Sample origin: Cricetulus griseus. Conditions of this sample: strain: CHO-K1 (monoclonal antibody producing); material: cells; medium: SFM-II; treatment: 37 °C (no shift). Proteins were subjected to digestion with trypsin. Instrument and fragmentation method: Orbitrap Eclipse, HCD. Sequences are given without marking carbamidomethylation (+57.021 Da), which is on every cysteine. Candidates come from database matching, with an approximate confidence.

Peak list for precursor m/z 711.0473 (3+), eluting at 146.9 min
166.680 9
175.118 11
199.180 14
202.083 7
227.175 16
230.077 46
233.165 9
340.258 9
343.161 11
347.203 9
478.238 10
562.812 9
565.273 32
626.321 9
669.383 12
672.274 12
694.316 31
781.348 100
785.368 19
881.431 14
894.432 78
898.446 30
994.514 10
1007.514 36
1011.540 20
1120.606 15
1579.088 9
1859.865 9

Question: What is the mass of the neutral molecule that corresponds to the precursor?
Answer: The m/z less the proton mass (1.00728), all multiplied by 3, is 2130.120 Da.

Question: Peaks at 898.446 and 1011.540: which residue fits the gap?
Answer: Observed 113.094, residue mass 113.084, matched to leucine or isoleucine (L/I).

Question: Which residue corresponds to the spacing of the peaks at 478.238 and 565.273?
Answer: Delta = 87.035; match: serine (S) (residue mass 87.032).

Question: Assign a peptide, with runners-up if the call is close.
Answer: DNIEEALLLLLISESMATR (99%)

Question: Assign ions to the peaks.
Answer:
781.348	y7
894.432	y8
230.077	b2
1007.514	y9
565.273	y5
694.316	y6
898.446	b8
1011.540	b9
785.368	b7
227.175	internal-LL
1120.606	y10
199.180	internal-LL-CO
881.431	b8-NH3
672.274	b6
175.118	y1
343.161	b3
994.514	b9-NH3
478.238	y4
347.203	y3
340.258	internal-LLL
202.083	a2

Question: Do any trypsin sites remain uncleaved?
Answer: No site was missed.

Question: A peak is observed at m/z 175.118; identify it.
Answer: m/z 175.118 = y1; the last residue (R), charge 1+.